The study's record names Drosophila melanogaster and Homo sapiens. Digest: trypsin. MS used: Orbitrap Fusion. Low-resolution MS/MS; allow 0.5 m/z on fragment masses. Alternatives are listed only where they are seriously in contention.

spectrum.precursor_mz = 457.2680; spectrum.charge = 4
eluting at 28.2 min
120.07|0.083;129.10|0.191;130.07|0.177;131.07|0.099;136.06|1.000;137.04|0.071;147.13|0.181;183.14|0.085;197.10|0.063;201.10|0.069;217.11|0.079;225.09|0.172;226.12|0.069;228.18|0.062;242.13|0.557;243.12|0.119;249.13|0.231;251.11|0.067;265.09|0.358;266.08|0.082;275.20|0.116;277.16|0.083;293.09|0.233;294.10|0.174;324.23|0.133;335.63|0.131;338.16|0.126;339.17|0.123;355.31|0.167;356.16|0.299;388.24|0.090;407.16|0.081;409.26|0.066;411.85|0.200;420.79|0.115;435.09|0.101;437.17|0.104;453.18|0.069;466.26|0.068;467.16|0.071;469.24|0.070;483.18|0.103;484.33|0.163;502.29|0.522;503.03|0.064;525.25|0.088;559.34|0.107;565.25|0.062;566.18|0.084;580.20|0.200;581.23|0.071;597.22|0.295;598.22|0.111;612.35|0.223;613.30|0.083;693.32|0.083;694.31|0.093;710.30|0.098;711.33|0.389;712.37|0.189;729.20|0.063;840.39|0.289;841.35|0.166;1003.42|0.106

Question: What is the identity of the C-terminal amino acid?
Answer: The residue is lysine (K).

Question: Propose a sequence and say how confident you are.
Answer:
  LQLQNLLYEVSHLKK, probability 0.99

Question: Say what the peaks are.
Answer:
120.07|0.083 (unknown);129.10|0.191 (y1-H2O);130.07|0.177 (unknown);131.07|0.099 (unknown);136.06|1.000 (immonium Y);137.04|0.071 (unknown);147.13|0.181 (y1);183.14|0.085 (unknown);197.10|0.063 (unknown);201.10|0.069 (unknown);217.11|0.079 (unknown);225.09|0.172 (b2-NH3);226.12|0.069 (unknown);228.18|0.062 (unknown);242.13|0.557 (b2);243.12|0.119 (unknown);249.13|0.231 (unknown);251.11|0.067 (unknown);265.09|0.358 (unknown);266.08|0.082 (unknown);275.20|0.116 (y2);277.16|0.083 (unknown);293.09|0.233 (unknown);294.10|0.174 (unknown);324.23|0.133 (unknown);335.63|0.131 (unknown);338.16|0.126 (b3-NH3);339.17|0.123 (unknown);355.31|0.167 (b3);356.16|0.299 (unknown);388.24|0.090 (y3);407.16|0.081 (unknown);409.26|0.066 (unknown);411.85|0.200 (unknown);420.79|0.115 (y7++);435.09|0.101 (unknown);437.17|0.104 (unknown);453.18|0.069 (unknown);466.26|0.068 (b4-NH3);467.16|0.071 (unknown);469.24|0.070 (unknown);483.18|0.103 (b4);484.33|0.163 (unknown);502.29|0.522 (y8++);503.03|0.064 (unknown);525.25|0.088 (y4);559.34|0.107 (unknown);565.25|0.062 (unknown);566.18|0.084 (unknown);580.20|0.200 (b5-NH3);581.23|0.071 (b5-NH3 isotope);597.22|0.295 (b5);598.22|0.111 (b5 isotope);612.35|0.223 (y5);613.30|0.083 (y5 isotope);693.32|0.083 (b6-NH3 or y6-H2O);694.31|0.093 (y6-NH3);710.30|0.098 (b6);711.33|0.389 (y6);712.37|0.189 (y6 isotope);729.20|0.063 (unknown);840.39|0.289 (y7 or b14++);841.35|0.166 (unknown);1003.42|0.106 (y8)

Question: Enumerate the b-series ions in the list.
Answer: b2, b3, b4, b5 and b6.